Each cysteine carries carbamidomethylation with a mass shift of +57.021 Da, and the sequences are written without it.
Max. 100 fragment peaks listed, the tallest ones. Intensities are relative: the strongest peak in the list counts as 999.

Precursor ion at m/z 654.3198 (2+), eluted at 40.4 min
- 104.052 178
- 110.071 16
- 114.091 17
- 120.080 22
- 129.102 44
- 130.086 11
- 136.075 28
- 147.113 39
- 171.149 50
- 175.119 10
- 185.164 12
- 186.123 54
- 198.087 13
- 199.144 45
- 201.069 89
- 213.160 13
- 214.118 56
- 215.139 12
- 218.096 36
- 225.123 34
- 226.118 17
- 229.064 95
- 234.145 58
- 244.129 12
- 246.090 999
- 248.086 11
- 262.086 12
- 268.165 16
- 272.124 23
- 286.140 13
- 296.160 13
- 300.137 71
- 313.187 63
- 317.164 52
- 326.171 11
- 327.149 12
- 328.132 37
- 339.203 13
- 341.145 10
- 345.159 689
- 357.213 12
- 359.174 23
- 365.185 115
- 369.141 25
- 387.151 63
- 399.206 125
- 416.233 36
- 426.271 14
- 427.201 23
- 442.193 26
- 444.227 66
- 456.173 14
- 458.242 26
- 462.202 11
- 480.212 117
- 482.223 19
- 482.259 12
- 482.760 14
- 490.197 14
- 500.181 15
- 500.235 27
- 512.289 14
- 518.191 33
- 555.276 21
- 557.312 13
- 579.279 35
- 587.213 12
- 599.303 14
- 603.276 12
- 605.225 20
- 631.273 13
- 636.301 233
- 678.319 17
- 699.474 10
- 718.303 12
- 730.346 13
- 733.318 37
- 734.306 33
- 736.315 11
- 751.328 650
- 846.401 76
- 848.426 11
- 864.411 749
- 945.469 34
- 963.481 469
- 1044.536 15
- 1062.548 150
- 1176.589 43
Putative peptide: MNVVLN(+0.98)GVDMSK [99%]
Mods: deamidation on N6
Elemental formula: C54H94N14O19S2
Calculated monoisotopic mass: 1306.6261 Da
Intensity explained: 85%
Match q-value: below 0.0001
Ions assigned:
104.052,imm. M
129.102,y1-H2O
130.086,y1-NH3
147.113,y1
171.149,internal VV-CO
185.164,internal VL-CO
186.123,internal NV-CO
199.144,internal VV
213.160,internal VL
214.118,internal NV
218.096,a2
229.064,b2-NH3
234.145,y2
246.090,b2
272.124,internal N(+0.98)GV
286.140,internal LN(+0.98)G
313.187,internal NVV
317.164,a3
327.149,b3-H2O
328.132,b3-NH3
345.159,b3
365.185,y3
387.151,internal N(+0.98)GVD
416.233,a4
426.271,internal NVVL
427.201,b4-NH3
444.227,b4
462.202,y4-H2O
480.212,y4
557.312,b5
579.279,y5
636.301,y6
733.318,y7-H2O
734.306,y7-NH3
751.328,y7
846.401,y8-H2O
864.411,y8
945.469,y9-H2O
963.481,y9
1044.536,y10-H2O
1062.548,y10
1176.589,y11

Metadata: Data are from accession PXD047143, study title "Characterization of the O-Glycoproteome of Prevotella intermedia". The sample was taken from Prevotella intermedia ATCC 25611 = DSM 20706. Sample conditions: strain: ATCC 25611. The peptides come from proteins digested with trypsin. The measurements were made on Orbitrap Fusion Lumos.